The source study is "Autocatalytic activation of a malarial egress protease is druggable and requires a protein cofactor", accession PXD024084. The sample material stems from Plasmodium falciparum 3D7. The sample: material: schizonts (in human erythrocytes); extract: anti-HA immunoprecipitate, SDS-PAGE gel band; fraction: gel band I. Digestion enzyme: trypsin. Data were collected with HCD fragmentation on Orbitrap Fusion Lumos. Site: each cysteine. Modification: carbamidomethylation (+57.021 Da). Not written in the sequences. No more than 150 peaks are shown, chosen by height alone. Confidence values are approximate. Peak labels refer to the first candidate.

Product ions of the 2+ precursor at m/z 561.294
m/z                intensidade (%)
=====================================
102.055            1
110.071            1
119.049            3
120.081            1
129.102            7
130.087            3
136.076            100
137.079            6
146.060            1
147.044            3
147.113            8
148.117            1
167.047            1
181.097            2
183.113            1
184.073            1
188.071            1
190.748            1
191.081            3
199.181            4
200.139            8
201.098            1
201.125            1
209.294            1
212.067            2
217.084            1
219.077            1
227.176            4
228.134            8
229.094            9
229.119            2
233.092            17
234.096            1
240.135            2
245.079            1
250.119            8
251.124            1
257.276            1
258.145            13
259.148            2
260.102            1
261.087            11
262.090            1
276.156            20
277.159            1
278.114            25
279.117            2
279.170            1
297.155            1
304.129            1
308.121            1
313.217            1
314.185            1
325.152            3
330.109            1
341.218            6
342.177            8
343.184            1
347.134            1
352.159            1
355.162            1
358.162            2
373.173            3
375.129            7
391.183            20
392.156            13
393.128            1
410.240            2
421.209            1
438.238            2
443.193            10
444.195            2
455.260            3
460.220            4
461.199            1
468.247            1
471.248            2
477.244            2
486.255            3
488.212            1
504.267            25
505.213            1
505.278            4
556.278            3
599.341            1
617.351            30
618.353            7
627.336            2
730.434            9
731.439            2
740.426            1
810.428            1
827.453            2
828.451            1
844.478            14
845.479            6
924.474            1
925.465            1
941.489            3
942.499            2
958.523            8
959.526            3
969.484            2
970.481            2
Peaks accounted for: immonium E (102.055); y1-H2O (129.102); y1-NH3 (130.087); immonium Y (136.076); immonium Y iso1 (137.079); y1 (147.113); y1 iso1 (148.117); int II-CO (199.181); int NI-CO (200.139); int NN-CO (201.098); int LD-CO (201.125); int DE-CO (217.084); int II (227.176); int NI (228.134); int NN (229.094); int LD (229.119); int DE (245.079); a2 (250.119); a2 iso1 (251.124); y2-H2O (258.145); y2-H2O iso1 (259.148); b2-H2O (260.102); b2-NH3 (261.087); b2-NH3 iso1 (262.090); y2 (276.156); y2 iso1 (277.159); b2 (278.114); b2 iso1 (279.117); int NII (341.218); int NNI (342.177); int LDE (358.162); y3-H2O (373.173); b3-NH3 (375.129); y3 (391.183); b3 (392.156); int NNII (455.260); y8-NH3^2 (471.248); y4-H2O (486.255); b4-NH3 (488.212); y4 (504.267); y5-H2O (599.341); y5 (617.351); y5 iso1 (618.353); y6 (730.434); y6 iso1 (731.439); y7-NH3 (827.453); y7-NH3 iso1 (828.451); y7 (844.478); y7 iso1 (845.479); y8-NH3 (941.489); y8-NH3 iso1 (942.499); y8 (958.523); y8 iso1 (959.526)
Proposed peptides:
- YNNIILDEK: 0.99
Calculated monoisotopic mass: 1120.5764 Da; Intensity explained: 82%; Cleavages seen: 8 of 8; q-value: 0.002; Species: Plasmodium falciparum; Measured neutral mass: 1120.573 Da